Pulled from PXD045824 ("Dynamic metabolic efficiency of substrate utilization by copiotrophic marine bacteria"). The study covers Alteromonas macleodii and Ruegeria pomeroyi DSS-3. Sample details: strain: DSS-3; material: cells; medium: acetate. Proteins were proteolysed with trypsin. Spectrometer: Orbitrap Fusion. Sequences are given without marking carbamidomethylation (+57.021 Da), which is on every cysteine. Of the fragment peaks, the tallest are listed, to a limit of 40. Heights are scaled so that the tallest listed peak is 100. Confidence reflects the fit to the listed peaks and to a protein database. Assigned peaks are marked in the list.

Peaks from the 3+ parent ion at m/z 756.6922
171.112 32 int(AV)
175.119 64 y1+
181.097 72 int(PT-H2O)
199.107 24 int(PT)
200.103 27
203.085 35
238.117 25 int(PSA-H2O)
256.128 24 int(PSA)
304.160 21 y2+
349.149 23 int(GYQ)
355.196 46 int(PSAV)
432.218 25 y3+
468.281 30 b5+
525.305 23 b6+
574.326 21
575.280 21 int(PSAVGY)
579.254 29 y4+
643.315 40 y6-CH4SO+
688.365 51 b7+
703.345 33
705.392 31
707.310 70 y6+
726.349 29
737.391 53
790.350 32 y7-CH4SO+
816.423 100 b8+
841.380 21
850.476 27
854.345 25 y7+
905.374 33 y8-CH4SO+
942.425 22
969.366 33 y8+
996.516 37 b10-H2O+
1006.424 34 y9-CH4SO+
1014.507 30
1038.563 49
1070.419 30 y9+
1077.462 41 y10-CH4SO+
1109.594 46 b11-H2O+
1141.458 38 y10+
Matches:
#1 IPSAVGYQPTLATDM(+15.99)GAM(+15.99)QER (prob. 98%)
PTMs: oxidation on M15 and oxidation on M18; Matched intensity: 74%; Backbone bonds with an ion: 13 of 20; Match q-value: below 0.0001; Protein's organism: Ruegeria pomeroyi; Order not fixed by the main ion series: I1-V5, P9-L11, G16-A17